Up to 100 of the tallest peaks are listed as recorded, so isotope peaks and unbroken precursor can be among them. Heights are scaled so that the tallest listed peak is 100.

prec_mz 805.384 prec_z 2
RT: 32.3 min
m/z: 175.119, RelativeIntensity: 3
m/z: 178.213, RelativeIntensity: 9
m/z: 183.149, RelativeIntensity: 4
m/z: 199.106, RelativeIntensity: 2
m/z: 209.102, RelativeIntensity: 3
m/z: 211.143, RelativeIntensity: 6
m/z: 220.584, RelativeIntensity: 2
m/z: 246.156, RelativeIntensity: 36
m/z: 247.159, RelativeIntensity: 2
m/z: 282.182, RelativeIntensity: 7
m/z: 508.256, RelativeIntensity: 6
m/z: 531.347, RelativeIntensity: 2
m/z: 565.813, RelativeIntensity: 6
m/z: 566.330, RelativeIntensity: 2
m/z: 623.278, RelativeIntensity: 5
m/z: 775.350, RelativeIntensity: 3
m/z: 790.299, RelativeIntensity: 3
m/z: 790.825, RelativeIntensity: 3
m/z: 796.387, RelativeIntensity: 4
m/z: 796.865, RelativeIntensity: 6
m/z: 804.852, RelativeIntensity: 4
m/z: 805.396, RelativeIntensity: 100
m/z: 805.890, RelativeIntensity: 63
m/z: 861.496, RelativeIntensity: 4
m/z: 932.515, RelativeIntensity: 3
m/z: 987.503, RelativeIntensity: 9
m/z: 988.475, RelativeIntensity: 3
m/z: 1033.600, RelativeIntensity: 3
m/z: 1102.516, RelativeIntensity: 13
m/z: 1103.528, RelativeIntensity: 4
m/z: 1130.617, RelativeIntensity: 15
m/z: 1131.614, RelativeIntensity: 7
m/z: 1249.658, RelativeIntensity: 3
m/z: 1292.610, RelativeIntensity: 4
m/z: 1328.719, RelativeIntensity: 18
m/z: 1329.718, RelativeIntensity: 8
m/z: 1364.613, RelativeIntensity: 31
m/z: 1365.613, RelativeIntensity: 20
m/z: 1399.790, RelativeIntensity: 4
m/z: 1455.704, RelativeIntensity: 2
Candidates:
- HAVQLSTIDDFDAR + a sodium ion in place of a proton (+21.982 Da) (site open): tentative, 40%
Neutral mass: 1608.753 Da
Ions assigned:
| m/z | ion |
|---|---|
| 175.12 | y1 |
| 246.16 | y2 |
| 508.26 | y4 |
| 623.28 | y5 |
| 209.10 | b2 |
| 1102.52 | b10 |
| 1364.61 | b12 |
| 796.39 | precursor-H2O(2+) |
| 796.87 | precursor-NH3(2+) |
| 247.16 | y2 iso1 |
| 1103.53 | b10 iso1 |
| 1365.61 | b12 iso1 |

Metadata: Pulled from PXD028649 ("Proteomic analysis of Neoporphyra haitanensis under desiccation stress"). Sample: Pyropia haitanensis. Sample conditions: material: thalli; treatment: desiccation to 5% relative water content. Digested with trypsin. Instrument: Orbitrap Fusion Lumos, HCD.